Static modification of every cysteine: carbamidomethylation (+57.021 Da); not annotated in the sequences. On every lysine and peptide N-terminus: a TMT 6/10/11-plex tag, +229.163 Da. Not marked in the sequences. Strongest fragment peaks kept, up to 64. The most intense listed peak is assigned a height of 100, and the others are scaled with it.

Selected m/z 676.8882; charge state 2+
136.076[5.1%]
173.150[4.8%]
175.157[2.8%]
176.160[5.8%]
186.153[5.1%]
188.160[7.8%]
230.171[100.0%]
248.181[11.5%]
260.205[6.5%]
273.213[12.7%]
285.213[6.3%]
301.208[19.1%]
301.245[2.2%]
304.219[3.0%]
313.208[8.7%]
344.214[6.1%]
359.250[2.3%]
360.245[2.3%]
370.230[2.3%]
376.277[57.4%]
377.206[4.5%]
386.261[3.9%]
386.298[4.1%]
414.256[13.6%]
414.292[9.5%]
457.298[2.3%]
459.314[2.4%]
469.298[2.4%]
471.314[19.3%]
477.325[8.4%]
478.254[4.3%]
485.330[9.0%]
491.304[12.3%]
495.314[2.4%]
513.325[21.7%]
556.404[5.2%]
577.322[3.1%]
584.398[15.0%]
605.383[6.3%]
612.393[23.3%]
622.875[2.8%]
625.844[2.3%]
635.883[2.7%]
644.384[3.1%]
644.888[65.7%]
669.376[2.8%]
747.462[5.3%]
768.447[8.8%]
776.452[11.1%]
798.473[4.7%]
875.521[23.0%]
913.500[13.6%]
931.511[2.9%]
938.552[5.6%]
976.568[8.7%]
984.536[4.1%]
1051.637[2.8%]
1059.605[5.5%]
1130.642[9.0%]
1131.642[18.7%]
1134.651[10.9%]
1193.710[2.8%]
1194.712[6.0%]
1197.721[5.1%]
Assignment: M[+15.9949]TVVWDK
Confidence: confident, 99%
Next best: n/a
Formula: C56[13C]8H103N11[15N]2O16S
Monoisotopic mass: 1351.7576 Da
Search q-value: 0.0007
Taxon: Mus musculus
Precursor neutral mass: 1351.762 Da
Order not shown by the fragments: V4-W5
Ions assigned: y_1 = 376.277; y_2 = 491.304; y_4 = 776.452; y_5 = 875.521; y_6 = 976.568; b_1 = 377.206; b_2 = 478.254; b_3 = 577.322; y_1-NH3 = 359.250; b_2-CH4SO = 414.256; b_3-CH4SO = 513.325; b_4-CH4SO = 612.393; b_5-CH4SO = 798.473; b_6-CH4SO = 913.500; prec-CH4SO++ = 644.888; cleaved tag = 230.171
Probable second peptide in the scan: ALGIYQTK (2+, m/z 676.42): b_2 = 414.292; b_3 = 471.314; y_2 = 477.325; b_4 = 584.398; y_3 = 605.383; b_5 = 747.462; y_4 = 768.447; y_6 = 938.552; y_7 = 1051.637

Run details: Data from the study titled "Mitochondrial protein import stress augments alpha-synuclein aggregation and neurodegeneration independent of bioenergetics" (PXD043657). The sample originates from Mus musculus. Conditions of this sample: material: spinal cord, Triton X-100 insoluble fraction; extract: 0.5% Triton X-100 insoluble fraction. Protein digestion was performed with trypsin. Recorded on Orbitrap Fusion Lumos.